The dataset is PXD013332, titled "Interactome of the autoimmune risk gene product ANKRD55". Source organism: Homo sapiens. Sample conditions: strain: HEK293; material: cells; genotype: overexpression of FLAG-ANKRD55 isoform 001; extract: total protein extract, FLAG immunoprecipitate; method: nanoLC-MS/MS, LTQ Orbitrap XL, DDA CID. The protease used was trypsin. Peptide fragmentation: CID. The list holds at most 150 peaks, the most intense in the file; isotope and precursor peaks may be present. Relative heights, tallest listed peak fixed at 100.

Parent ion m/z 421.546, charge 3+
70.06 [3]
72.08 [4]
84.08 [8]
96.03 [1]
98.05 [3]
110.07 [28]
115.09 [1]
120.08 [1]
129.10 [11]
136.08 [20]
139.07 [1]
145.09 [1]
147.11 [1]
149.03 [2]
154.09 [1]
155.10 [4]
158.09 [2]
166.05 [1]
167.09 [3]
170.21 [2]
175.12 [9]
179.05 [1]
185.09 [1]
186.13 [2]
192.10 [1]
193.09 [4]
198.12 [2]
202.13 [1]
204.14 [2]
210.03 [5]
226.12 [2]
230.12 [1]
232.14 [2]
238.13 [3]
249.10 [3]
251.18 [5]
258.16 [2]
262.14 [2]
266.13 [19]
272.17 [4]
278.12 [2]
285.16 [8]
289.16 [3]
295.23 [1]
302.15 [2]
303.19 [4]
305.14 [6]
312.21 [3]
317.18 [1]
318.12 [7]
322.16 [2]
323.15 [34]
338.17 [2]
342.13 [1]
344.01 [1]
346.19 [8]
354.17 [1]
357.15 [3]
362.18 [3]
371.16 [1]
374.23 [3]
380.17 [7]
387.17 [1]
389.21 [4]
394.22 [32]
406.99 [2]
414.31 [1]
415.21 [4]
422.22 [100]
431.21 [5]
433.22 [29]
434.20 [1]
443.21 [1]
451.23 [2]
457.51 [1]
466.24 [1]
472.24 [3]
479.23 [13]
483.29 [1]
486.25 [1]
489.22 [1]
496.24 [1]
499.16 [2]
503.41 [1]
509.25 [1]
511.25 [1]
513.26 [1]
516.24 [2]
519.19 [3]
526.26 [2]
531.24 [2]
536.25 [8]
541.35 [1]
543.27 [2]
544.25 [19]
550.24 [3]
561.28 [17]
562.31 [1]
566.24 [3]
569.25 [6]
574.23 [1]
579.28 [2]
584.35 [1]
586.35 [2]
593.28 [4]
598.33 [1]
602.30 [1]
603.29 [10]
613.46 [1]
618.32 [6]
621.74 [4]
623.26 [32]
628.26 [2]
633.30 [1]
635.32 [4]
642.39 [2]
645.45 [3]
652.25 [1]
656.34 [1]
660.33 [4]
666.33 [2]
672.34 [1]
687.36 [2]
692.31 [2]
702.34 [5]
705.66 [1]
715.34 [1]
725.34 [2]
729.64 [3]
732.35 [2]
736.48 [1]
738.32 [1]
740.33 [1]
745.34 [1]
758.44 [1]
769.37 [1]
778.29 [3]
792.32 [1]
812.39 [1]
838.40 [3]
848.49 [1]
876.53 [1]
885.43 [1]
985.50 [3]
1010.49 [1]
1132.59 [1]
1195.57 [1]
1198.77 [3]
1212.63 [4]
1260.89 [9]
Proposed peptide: not identified
Precursor neutral mass: 1261.616 Da